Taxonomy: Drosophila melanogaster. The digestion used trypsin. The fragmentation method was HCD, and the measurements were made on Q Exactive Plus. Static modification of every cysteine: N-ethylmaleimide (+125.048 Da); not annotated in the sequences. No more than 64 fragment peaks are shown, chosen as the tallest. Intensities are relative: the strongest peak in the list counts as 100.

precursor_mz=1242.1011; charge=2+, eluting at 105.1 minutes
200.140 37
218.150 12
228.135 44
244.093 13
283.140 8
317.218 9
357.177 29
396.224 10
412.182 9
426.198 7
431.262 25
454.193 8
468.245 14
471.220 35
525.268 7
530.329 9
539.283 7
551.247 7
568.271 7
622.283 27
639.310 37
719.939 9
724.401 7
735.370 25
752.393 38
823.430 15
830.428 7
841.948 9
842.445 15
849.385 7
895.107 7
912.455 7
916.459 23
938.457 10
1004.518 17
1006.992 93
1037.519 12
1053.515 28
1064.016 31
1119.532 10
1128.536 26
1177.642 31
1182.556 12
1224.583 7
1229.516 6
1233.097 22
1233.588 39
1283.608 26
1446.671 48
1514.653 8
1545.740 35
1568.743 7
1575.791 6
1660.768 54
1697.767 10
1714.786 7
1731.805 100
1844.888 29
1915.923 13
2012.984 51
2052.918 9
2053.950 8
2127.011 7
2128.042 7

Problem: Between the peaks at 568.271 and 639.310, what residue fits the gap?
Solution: The distance between the peaks is 71.039, which fits the residue mass of alanine (A), 71.037.

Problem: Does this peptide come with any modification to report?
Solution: Negative.

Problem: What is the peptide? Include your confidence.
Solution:
  NIENPAIADVYTEHSCAVNVAK: 0.99

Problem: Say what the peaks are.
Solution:
m/z 1731.81: y15
m/z 1006.99: y18^2
m/z 1660.77: y14
m/z 2012.98: y18
m/z 1446.67: y12
m/z 228.14: b2
m/z 1233.59: precursor-NH3^2
m/z 752.39: b7
m/z 200.14: a2
m/z 639.31: b6
m/z 471.22: b4
m/z 1545.74: y13
m/z 1064.02: y19^2
m/z 1844.89: y16
m/z 357.18: b3
m/z 1053.52: y9
m/z 622.28: b6-NH3
m/z 1128.54: y20^2
m/z 1283.61: y11
m/z 431.26: y4
m/z 735.37: b7-NH3
m/z 916.46: y8
m/z 1233.10: precursor-H2O^2
m/z 823.43: b8
m/z 468.25: PAIAD internal
m/z 1915.92: y17
m/z 244.09: EN internal
m/z 1182.56: y10
m/z 218.15: y2
m/z 1037.52: b10
m/z 1119.53: y20-H2O^2
m/z 938.46: b9
m/z 396.22: NPAI internal
m/z 530.33: y5
m/z 317.22: y3
m/z 412.18: ENPA internal
m/z 2052.92: b18
m/z 454.19: b4-NH3
m/z 283.14: NPA internal
m/z 1714.79: y15-NH3
m/z 551.25: b5-NH3
m/z 568.27: b5
m/z 2127.01: y19
m/z 724.40: a7